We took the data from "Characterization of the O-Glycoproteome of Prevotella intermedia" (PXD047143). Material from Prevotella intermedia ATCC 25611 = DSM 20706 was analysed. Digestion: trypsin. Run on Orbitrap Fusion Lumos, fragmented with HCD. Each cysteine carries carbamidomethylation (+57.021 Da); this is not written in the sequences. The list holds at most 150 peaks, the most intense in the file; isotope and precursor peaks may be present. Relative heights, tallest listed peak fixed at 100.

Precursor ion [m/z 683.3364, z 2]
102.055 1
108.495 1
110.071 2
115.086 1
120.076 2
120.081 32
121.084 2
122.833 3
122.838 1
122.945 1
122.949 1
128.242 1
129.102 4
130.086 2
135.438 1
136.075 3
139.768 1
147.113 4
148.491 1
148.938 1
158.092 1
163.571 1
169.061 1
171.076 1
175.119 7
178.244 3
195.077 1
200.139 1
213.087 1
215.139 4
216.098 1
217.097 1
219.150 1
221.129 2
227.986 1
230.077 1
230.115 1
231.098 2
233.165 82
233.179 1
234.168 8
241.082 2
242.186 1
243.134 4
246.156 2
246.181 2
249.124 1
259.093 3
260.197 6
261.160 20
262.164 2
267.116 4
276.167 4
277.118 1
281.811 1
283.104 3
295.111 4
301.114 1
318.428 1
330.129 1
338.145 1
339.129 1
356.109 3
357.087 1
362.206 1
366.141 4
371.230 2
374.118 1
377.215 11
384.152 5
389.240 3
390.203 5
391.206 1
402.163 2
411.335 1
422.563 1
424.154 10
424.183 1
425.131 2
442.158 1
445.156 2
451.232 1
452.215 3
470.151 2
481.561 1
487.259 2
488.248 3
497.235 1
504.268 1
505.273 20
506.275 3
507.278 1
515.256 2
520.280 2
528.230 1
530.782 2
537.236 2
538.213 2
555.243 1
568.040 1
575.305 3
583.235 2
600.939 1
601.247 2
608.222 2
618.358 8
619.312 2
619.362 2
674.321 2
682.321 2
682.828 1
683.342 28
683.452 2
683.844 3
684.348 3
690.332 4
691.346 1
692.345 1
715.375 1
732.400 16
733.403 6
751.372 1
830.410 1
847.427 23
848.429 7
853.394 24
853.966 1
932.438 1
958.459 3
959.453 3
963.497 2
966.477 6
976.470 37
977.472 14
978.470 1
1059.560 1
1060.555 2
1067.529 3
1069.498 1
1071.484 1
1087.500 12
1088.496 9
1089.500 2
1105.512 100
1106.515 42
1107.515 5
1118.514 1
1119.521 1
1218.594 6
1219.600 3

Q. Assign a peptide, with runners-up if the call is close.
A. FIEEDNIQTTR, secure

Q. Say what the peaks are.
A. 102.055 = imm. E, 120.081 = imm. F, 121.084 = imm. F iso1, 158.092 = y1-17, 175.119 = y1, 215.139 = internal IE-28, 230.077 = internal DN, 230.115 = internal QT, 231.098 = internal EE-28, 233.165 = a2, 234.168 = a2 iso1, 241.082 = internal EE-18, 243.134 = internal IE, 259.093 = internal EE, 261.160 = b2, 262.164 = b2 iso1, 276.167 = y2, 356.109 = internal EED-18, 362.206 = a3, 374.118 = internal EED, 377.215 = y3, 390.203 = b3, 391.206 = b3 iso1, 487.259 = y4-18, 488.248 = y4-17, 505.273 = y4, 506.275 = y4 iso1, 507.278 = y4 iso2, 618.358 = y5, 619.362 = y5 iso1, 715.375 = y6-17, 732.400 = y6, 733.403 = y6 iso1, 847.427 = y7, 848.429 = y7 iso1, 958.459 = y8-18, 976.470 = y8, 977.472 = y8 iso1, 978.470 = y8 iso2, 1087.500 = y9-18, 1088.496 = y9-18 iso1, 1089.500 = y9-18 iso2, 1105.512 = y9, 1106.515 = y9 iso1, 1107.515 = y9 iso2, 1218.594 = y10, 1219.600 = y10 iso1
Likely interfering peptide: EGNTIYDAEEVK (2+, m/z 684.32): 147.113 = y1, 246.181 = y2, 301.114 = b3, 402.163 = b4, 504.268 = y4, 575.305 = y5, 690.332 = y6, 853.394 = y7, 966.477 = y8, 1067.529 = y9